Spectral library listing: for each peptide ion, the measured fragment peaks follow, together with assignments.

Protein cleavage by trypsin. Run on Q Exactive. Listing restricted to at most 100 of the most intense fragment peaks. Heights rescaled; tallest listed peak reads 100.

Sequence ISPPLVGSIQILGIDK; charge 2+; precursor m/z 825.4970
#1 102.056 (13)
#2 120.081 (6)
#3 126.055 (5)
#4 129.066 (5)
#5 129.103 (10) y1-H2O
#6 130.087 (8) y1-NH3
#7 143.119 (6)
#8 147.113 (14) y1
#9 157.097 (8)
#10 159.092 (13)
#11 167.118 (4)
#12 169.061 (3)
#13 173.128 (4) a2
#14 175.119 (3)
#15 181.097 (3)
#16 183.150 (19)
#17 185.092 (4)
#18 185.166 (2)
#19 187.072 (19)
#20 195.113 (4)
#21 197.129 (22)
#22 199.108 (4)
#23 201.123 (3) b2
#24 211.144 (20)
#25 215.139 (33)
#26 225.124 (17)
#27 226.122 (3)
#28 240.135 (2) int GSI-H2O
#29 242.150 (3)
#30 243.134 (10)
#31 244.131 (3) y2-H2O
#32 252.135 (2)
#33 254.151 (5)
#34 258.145 (4) int GSI
#35 262.140 (23) y2
#36 270.145 (3)
#37 276.157 (3)
#38 282.145 (4) int SPP
#39 283.201 (6)
#40 300.153 (5)
#41 308.197 (16) int PPL
#42 310.213 (5) int PLV
#43 311.198 (3)
#44 328.151 (4)
#45 334.140 (3)
#46 341.219 (5)
#47 354.167 (8)
#48 367.233 (3) a4
#49 375.224 (4) y3
#50 379.272 (6)
#51 385.173 (20)
#52 395.229 (5) b4
#53 400.268 (10)
#54 407.266 (14) int PPLV
#55 411.189 (6)
#56 429.200 (10)
#57 432.246 (27) y4
#58 453.277 (2)
#59 454.266 (3) int PLVGS
#60 462.236 (11)
#61 499.286 (4)
#62 504.246 (4)
#63 532.241 (7)
#64 545.332 (14) y5
#65 549.339 (3)
#66 551.319 (5) int PPLVGS
#67 575.318 (5)
#68 612.374 (3)
#69 617.332 (7)
#70 636.406 (2) a7
#71 645.324 (7)
#72 658.410 (6) y6
#73 664.401 (4) b7
#74 695.407 (4)
#75 722.387 (6)
#76 756.432 (4)
#77 769.445 (3) y7-NH3
#78 786.466 (6) y7
#79 792.462 (25)
#80 808.492 (3)
#81 831.393 (2)
#82 899.552 (2) y8
#83 905.552 (10)
#84 906.540 (4)
#85 908.447 (3)
#86 956.507 (5)
#87 986.577 (4) y9
#88 1018.628 (4)
#89 1043.614 (39) y10
#90 1069.594 (4)
#91 1075.643 (8)
#92 1106.553 (21)
#93 1142.679 (25) y11
#94 1144.673 (3)
#95 1188.719 (2)
#96 1255.771 (8) y12
#97 1256.750 (5)
#98 1352.810 (41) y13
#99 1431.853 (2) y14-H2O
#100 1449.870 (100) y14
How sure: high

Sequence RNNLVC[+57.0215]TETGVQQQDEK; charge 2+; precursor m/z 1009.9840
#1 146.087 (1)
#2 147.113 (3) y1
#3 240.098 (1)
#4 240.135 (1)
#5 244.093 (1) int QD
#6 257.125 (2) int QQ
#7 258.145 (6) y2-H2O
#8 276.156 (8) y2
#9 355.127 (1)
#10 388.785 (2)
#11 388.817 (2)
#12 391.184 (5) y3
#13 470.284 (1) a4
#14 483.185 (1)
#15 498.279 (4) b4
#16 501.232 (2) y4-H2O
#17 502.216 (4) y4-NH3
#18 519.244 (5) y4
#19 552.324 (1)
#20 564.272 (1) b10-H2O++
#21 569.354 (4) a5
#22 597.347 (13) b5
#23 630.275 (5) y5-NH3
#24 647.301 (4) y5
#25 666.371 (1)
#26 757.369 (4) b6
#27 758.333 (2) y6-NH3
#28 775.359 (5) y6
#29 830.431 (3) a7
#30 858.429 (3) b7
#31 931.452 (5) y8
#32 959.472 (4) a8
#33 987.469 (13) b8
#34 987.987 (2)
#35 1015.452 (1)
#36 1032.496 (3) y9
#37 1060.520 (3) a9
#38 1088.514 (6) b9
#39 1145.542 (10) b10
#40 1181.094 (1)
#41 1199.580 (3)
#42 1216.612 (21) a11
#43 1227.572 (2) b11-NH3
#44 1244.604 (23) b11
#45 1257.580 (1)
#46 1344.671 (7) a12
#47 1355.631 (1) b12-NH3
#48 1356.646 (2) b12-NH3 iso1
#49 1372.669 (27) b12
#50 1405.594 (1) y12-NH3
#51 1422.613 (4) y12
#52 1472.731 (11) a13
#53 1483.696 (1) b13-NH3
#54 1500.731 (8) b13
#55 1522.696 (1)
#56 1555.133 (6)
#57 1555.376 (2)
#58 1600.777 (5) a14
#59 1628.782 (5) b14
#60 1726.776 (2) b15-NH3
#61 1743.803 (11) b15
#62 1872.840 (4) b16
#63 2000.935 (26)
#64 2018.956 (100) parent
How sure: high

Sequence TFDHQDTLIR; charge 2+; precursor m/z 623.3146
#1 100.540 (8)
#2 101.071 (11) Imm-Q
#3 102.055 (13)
#4 104.609 (8)
#5 110.071 (100) Imm-H
#6 115.087 (8)
#7 120.081 (66) Imm-F
#8 129.102 (36)
#9 130.086 (8)
#10 136.075 (21)
#11 147.112 (18)
#12 158.094 (8) y1-NH3
#13 175.119 (46) y1
#14 204.272 (7)
#15 211.509 (7)
#16 214.086 (27)
#17 221.128 (73) a2
#18 225.097 (12) int DH-CO
#19 253.092 (25) int DH
#20 424.221 (9)
#21 441.740 (16) y7++
#22 442.585 (40)
#23 499.251 (17) y8++
#24 502.332 (45) y4
#25 617.359 (22) y5
#26 628.126 (11)
#27 729.148 (10)
#28 745.412 (51) y6
#29 746.431 (14)
#30 882.473 (17) y7
How sure: high